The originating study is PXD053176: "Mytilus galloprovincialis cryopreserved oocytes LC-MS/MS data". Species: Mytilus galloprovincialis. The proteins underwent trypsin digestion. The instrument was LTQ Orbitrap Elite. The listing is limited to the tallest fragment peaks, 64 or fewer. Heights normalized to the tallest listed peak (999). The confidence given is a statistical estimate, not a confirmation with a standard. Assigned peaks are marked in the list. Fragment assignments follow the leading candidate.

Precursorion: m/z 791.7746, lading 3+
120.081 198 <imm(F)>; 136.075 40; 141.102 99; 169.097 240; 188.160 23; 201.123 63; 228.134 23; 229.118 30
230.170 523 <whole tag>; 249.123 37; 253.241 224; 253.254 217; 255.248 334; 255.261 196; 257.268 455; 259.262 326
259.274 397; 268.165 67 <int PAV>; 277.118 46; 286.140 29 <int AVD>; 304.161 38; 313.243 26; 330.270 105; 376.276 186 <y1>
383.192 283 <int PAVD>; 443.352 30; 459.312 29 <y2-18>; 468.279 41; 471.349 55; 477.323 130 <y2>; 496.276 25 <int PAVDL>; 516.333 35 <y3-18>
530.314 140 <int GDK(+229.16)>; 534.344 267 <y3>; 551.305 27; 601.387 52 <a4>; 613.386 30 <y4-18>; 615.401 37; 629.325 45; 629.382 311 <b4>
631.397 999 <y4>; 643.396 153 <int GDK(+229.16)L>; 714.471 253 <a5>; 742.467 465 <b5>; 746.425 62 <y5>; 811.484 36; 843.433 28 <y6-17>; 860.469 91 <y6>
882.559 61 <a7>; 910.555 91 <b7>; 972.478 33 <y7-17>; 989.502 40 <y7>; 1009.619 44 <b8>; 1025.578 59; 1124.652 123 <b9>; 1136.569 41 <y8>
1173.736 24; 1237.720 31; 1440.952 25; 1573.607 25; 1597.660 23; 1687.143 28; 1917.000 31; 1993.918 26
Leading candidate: VGDK(+229.16)LPAVDLFENDPGTK(+229.16)
Confidence: confident
Not ruled out: none in contention
Calculated mass: 2372.2993 Da
Precursor mass error: +1.1 ppm
Organism: Mytilus galloprovincialis